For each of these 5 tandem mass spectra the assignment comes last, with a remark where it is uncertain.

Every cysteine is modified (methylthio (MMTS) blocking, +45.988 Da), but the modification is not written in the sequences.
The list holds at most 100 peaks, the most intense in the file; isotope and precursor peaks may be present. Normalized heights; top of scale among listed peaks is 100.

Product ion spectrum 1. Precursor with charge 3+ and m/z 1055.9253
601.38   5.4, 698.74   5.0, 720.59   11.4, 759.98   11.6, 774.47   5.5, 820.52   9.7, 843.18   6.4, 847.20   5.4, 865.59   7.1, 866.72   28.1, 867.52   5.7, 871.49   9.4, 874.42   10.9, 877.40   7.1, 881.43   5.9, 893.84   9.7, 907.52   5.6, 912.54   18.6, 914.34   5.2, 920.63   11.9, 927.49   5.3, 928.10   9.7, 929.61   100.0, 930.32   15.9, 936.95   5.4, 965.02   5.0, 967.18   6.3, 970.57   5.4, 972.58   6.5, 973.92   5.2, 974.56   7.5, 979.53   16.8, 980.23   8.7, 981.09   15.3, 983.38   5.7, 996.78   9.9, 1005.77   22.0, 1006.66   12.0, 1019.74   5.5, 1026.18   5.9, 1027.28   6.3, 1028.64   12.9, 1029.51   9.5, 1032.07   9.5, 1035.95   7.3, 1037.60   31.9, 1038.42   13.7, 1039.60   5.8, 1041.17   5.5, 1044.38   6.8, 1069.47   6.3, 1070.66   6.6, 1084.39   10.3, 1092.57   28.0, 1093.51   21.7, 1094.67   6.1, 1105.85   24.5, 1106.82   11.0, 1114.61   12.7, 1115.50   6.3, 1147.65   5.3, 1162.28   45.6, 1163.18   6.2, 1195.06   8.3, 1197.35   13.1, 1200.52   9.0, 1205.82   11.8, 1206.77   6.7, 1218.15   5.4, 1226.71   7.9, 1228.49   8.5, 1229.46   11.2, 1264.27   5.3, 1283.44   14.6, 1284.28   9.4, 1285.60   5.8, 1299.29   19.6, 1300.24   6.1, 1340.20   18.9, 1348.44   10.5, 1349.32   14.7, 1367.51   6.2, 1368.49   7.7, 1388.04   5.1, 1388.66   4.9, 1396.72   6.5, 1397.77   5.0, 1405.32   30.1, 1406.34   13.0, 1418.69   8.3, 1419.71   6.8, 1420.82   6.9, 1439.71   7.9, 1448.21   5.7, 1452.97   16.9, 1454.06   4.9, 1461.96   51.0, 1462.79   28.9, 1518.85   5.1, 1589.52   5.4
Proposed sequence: no peptide assigned

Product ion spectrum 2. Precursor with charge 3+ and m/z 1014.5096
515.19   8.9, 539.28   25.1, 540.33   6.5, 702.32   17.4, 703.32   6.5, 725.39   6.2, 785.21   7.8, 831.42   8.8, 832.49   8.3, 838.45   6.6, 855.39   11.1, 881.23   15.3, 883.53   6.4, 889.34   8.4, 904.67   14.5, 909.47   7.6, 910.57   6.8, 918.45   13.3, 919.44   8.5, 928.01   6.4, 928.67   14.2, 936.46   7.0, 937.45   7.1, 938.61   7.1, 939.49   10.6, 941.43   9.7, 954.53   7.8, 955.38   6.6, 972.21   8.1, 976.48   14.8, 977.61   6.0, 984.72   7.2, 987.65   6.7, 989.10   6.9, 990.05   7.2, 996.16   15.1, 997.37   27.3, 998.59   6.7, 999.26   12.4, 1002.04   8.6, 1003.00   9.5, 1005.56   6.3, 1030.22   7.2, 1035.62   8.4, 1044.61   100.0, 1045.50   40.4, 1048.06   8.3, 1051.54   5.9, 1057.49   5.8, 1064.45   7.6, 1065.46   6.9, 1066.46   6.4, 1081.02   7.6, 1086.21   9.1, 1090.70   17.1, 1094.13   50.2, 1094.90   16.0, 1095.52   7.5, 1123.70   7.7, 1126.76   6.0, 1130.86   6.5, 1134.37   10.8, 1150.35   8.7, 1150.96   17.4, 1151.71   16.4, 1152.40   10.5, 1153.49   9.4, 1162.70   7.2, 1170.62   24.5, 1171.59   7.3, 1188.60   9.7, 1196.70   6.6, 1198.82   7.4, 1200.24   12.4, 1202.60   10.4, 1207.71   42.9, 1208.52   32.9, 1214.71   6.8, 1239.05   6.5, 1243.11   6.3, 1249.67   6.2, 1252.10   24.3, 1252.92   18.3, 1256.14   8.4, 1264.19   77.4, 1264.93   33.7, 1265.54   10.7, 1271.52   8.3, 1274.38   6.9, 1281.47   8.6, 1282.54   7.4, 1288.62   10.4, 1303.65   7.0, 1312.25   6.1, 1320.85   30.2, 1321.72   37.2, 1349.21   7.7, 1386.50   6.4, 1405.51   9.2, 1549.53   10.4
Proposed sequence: SGDAAIINLVPTKPLCVESFSEYPPLGR plus a sodium ion in place of a proton (+21.982 Da), site not determined
Estimated probability: 0.90
Peak annotations: b6 (515.19); y5 (539.28); y5 13C (540.33); y6 (702.32); y6 13C (703.32); b8-NH3 (725.39); y7 (831.42); b9-NH3 (838.45); b9 (855.39); y15++ or y23+++ (881.23); y24+++ (904.67); y8 (918.45); y8 13C (919.44); b10 (954.53); b19++ (989.10); y17++ (996.16); y18-H2O++ (1035.62); y18++ (1044.61); b11 (1051.54); y19++ (1094.13); y20++ (1150.96); y10 or b12 (1152.40); b22++ (1170.62); y21++ (1207.71); b23++ (1252.10); y22++ (1264.19); y11 (1303.65); y23++ (1320.85); b25++ (1349.21); b26++ (1405.51)

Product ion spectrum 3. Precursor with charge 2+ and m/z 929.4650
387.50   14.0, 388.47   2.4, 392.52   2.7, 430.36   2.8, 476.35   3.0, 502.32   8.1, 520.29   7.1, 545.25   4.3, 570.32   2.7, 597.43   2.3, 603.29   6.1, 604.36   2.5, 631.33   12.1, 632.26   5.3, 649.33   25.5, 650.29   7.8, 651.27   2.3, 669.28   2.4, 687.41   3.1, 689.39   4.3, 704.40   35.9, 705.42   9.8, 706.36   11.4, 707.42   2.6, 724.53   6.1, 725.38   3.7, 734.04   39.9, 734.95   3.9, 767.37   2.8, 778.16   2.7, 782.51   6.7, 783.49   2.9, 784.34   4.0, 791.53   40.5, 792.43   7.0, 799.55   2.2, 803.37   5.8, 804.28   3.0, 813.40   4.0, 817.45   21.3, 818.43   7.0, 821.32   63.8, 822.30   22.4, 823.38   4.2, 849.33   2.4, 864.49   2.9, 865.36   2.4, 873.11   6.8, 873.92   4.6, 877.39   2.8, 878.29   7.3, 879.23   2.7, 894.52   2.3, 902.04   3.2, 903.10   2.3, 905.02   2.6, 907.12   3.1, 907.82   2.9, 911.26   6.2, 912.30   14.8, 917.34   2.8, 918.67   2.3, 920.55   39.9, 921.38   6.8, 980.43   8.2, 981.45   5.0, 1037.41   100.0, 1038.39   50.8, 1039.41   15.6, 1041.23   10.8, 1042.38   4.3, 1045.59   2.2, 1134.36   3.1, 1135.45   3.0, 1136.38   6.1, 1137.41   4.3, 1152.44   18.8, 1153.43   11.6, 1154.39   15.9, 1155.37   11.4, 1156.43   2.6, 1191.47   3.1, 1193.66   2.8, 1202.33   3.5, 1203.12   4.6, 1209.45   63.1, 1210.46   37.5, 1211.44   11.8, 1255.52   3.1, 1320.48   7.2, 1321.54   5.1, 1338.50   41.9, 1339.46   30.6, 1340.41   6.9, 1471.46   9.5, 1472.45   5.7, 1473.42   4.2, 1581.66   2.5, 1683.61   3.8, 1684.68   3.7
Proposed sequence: LYDKEGN[+0.9840]GYITTDVLR
Estimated probability: 0.99
Peak annotations: y4 or b4-H2O (502.32); b4 (520.29); y5 (603.29); y5 13C (604.36); b5-H2O (631.33); b5 (649.33); b5 13C (650.29); y6 (704.40); y6 13C (705.42); b6 (706.36); b6 13C (707.42); y13++ (734.04); y14++ (791.53); b7-H2O (803.37); y7 (817.45); y7 13C (818.43); b7 (821.32); b7 13C (822.30); b8 (878.29); b8 13C (879.23); prec-H2O++ (920.55); y8 (980.43); y8 13C (981.45); y9 (1037.41); y9 13C (1038.39); b9 (1041.23); b9 13C (1042.38); b10-H2O (1136.38); y10 (1152.44); y10 13C (1153.43); b10 (1154.39); b10 13C (1155.37); y11-H2O (1191.47); y11 (1209.45); y11 13C (1210.46); b11 (1255.52); y12-H2O (1320.48); y12 (1338.50); y12 13C (1339.46); b13 (1471.46); b13 13C (1472.45); y14 (1581.66); b15 (1683.61); b15 13C (1684.68)

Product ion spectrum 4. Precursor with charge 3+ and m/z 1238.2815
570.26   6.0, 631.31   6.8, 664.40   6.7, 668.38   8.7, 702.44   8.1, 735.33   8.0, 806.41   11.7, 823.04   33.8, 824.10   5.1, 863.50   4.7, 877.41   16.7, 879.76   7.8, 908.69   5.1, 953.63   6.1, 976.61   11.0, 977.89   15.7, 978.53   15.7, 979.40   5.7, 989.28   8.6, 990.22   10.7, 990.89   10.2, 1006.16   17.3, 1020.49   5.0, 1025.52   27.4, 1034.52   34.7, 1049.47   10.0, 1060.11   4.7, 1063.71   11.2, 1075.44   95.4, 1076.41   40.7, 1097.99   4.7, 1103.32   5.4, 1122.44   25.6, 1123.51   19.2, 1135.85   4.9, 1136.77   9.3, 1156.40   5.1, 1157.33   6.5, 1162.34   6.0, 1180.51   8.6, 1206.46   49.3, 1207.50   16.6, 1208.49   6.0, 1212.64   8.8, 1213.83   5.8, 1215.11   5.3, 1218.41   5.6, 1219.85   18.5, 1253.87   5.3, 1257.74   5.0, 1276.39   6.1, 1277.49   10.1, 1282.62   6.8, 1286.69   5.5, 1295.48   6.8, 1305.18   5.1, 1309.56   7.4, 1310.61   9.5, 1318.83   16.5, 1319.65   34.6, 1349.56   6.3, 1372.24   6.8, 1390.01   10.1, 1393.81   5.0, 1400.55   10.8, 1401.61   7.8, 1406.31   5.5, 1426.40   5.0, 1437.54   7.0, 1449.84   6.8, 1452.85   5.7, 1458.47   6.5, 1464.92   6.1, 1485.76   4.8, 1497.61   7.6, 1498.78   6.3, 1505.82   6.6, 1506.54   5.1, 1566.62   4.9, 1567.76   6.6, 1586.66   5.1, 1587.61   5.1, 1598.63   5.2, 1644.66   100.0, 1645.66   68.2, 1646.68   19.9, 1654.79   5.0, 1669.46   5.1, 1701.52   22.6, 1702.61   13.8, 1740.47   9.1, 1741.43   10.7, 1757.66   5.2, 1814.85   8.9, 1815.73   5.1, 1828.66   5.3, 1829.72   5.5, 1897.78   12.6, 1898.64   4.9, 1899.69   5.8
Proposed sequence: YFNPVGAHESGQIGEDPVGIPNNLMPYIAQVATGR at M+1
Estimated probability: 0.85
Peak annotations: y6 (631.31); y7 (702.44); y15++ (823.04); b19++ (977.89); y9 (978.53); y9 13C (979.40); y19++ (1006.16); b20++ (1034.52); y20++ (1063.71); y10 (1075.44); y10 13C (1076.41); y22++ (1156.40); y11 (1206.46); y11 13C (1207.50); y24++ (1277.49); b25-NH3++ or b25-H2O++ (1310.61); b25++ (1318.83); y12 (1319.65); b13 (1400.55); b13 13C (1401.61); b28++ (1505.82); b15 (1586.66); b15 13C (1587.61); y15 (1644.66); y15 13C (1645.66); b31++ (1654.79); y33++ or b16 (1701.52); y17 (1814.85); y17 13C (1815.73); b18 (1897.78); b18 13C (1898.64)

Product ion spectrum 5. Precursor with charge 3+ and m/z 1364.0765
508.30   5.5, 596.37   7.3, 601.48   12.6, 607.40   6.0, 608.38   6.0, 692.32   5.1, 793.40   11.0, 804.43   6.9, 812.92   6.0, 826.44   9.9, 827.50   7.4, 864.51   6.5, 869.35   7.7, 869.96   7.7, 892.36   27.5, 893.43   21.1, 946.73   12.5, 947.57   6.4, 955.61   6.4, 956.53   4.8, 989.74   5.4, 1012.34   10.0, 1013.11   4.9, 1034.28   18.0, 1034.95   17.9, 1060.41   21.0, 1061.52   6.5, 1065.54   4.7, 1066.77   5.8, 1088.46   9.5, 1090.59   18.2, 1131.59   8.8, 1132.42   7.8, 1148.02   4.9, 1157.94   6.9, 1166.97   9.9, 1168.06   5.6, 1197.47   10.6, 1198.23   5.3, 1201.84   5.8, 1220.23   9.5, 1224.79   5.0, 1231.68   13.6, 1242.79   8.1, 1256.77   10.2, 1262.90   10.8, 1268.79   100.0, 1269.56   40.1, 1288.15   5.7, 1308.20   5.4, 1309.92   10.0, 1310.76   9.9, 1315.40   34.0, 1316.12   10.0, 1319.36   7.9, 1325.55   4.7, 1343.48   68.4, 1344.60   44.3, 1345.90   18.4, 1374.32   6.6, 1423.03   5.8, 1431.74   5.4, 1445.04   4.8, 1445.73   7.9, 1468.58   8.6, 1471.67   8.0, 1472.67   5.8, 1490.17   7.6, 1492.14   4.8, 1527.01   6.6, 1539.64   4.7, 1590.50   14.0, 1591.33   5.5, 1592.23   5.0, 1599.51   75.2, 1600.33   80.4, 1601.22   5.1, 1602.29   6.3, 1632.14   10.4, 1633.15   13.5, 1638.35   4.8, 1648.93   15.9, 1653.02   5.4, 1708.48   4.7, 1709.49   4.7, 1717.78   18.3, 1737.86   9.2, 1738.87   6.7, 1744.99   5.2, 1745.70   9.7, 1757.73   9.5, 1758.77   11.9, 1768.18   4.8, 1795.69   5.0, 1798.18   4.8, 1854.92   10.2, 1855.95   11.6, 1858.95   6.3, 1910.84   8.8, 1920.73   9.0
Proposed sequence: GLDPATTHVPVIGGHSGVTIIPVISQAKPSVSFPQPELDK at M+1
Estimated probability: 0.90
Peak annotations: b12++ or y5 (601.48); b8 (793.40); y7 (826.44); b9 (892.36); b21++ (1012.34); y30+++ or y19++ (1034.28); y9 (1060.41); y9 13C (1061.52); b11 (1088.46); y20++ (1090.59); b24++ (1166.97); y22++ (1197.47); y37+++ (1268.79); b27++ (1309.92); b14 or b39+++ (1315.40); y25++ (1319.36); y12-H2O (1325.55); y12 (1343.48); y12 13C (1344.60); y13 (1471.67); y13 13C (1472.67); b16 (1539.64); y31-H2O++ (1590.50); y31++ (1599.51); b33++ (1632.14); y32++ (1648.93); y33++ (1717.78); b35++ (1744.99); y16 (1757.73); y34++ (1768.18)

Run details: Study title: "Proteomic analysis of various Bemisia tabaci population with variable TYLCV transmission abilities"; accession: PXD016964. The specimen is from Bemisia tabaci. Recorded for this sample: material: whole adult insects; medium: cotton seedlings. The peptides come from proteins digested with trypsin. The measurements were made on LTQ Orbitrap Velos. Fragment tolerance: 0.5 m/z.